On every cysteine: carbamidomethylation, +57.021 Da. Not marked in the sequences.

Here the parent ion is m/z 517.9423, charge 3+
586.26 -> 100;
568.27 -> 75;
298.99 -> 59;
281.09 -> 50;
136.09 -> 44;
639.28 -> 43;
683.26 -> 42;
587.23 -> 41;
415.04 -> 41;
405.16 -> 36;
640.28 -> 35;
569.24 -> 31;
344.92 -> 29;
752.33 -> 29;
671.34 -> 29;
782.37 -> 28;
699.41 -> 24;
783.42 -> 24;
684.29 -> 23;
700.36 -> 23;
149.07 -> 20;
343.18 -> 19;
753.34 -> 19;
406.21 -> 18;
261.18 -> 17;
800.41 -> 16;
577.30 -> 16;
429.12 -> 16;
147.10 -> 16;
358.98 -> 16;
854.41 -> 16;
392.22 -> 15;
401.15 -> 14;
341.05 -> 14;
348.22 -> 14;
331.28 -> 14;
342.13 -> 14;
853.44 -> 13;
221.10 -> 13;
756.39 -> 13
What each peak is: 586.26 [b5] | 568.27 [y6] | 136.09 [imm(Y)] | 639.28 [y7] | 587.23 [b5 M+1] | 405.16 [y5] | 569.24 [y6 M+1] | 752.33 [y8] | 671.34 [a6] | 782.37 [b7-H2O] | 699.41 [b6] | 343.18 [a3] | 261.18 [y3] | 800.41 [b7] | 147.10 [y1] | 401.15 [b7^2] | 348.22 [y4] | 853.44 [y9]
Best hit: VRDTNITLAYGSGGK
Confidence in the match: 0.99
Close rivals: nothing close
Molecular formula: C66H110N20O23
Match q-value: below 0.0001
Protein: Hydrogenase expression/formation protein HypE (Tery_0797, Q117W0)
Order taken from the database: V1-N5

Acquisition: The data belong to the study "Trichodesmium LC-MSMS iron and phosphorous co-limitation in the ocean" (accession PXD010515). Sample origin: Trichodesmium erythraeum IMS101. Experimental condition: strain: IMS101. Digestion: trypsin. Recorded on Orbitrap Fusion. MS2 resolution: low (0.5 m/z tolerance).